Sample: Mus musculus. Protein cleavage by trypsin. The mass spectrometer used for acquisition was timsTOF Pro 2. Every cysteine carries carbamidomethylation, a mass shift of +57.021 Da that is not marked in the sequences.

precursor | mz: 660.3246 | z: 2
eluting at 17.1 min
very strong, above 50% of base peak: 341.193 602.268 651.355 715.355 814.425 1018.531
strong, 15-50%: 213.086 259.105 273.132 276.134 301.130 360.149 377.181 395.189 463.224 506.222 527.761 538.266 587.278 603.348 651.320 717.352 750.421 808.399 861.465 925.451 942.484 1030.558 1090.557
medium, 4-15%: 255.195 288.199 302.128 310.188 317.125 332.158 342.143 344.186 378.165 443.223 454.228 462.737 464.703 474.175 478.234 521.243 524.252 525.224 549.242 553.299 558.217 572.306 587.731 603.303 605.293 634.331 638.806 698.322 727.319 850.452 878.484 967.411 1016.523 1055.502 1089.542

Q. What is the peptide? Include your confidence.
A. ETFQVLNM(ox)HGK (almost certain)

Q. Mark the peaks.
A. y3 (341.193) | y5 (602.268) | y6 (715.355) | y7 (814.425) | y8 (942.484) | y9 (1089.542) | b3 (378.165) | b4 (506.222) | b5 (605.293) | b10++ (587.278) | y6-CH4SO (651.355) | y6-NH3 (698.322) | y7-CH4SO (750.421) | y8-CH4SO (878.484) | y8-NH3 (925.451) | y8-NH3++ (463.224) | b2-H2O (213.086) | b3-H2O (360.149) | prec-H2O++ (651.320) | internal TFQ (377.181)

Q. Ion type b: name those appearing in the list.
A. b3, b4, b5 and b10.

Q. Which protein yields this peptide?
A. Transcription elongation factor SPT5 (Supt5h, O55201), residues 554 to 564.

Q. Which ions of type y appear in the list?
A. y3, y5, y6, y7, y8 and y9.